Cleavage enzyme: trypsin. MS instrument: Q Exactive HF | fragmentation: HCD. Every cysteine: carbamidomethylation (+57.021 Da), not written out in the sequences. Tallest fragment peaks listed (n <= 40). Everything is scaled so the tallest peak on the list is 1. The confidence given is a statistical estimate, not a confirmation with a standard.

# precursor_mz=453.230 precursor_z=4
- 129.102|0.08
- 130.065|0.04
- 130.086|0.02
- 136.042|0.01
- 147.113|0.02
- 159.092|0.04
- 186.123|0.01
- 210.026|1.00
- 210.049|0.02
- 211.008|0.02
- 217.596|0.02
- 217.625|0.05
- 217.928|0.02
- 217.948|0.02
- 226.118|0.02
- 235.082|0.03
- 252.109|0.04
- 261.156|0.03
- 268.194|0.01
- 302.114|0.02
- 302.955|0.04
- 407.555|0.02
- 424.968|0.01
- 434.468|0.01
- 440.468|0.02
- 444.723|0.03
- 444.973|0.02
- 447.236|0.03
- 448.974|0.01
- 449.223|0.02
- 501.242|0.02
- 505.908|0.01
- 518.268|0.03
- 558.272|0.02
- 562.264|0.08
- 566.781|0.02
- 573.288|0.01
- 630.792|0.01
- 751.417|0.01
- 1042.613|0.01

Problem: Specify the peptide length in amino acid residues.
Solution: It contains 15 residues.

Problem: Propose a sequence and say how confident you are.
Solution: {"NHGKLDNKQNVDWNK": "high, 99%"}

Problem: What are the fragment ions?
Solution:
y1+: 147.113
y2+: 261.156
y3+: 447.236
y4+: 562.264
y9++: 573.288
b2+: 252.109
b9++: 518.268
y1-H2O+: 129.102
y1-NH3+: 130.086
b2-NH3+: 235.082
b10-NH3++: 566.781
precursor-NH3++++: 448.974
immonium W: 159.092
precursor-NH3++++ 13C: 449.223

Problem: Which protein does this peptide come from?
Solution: Histone acetyltransferase KAT6A (KAT6A, Q92794), residues 87 to 101.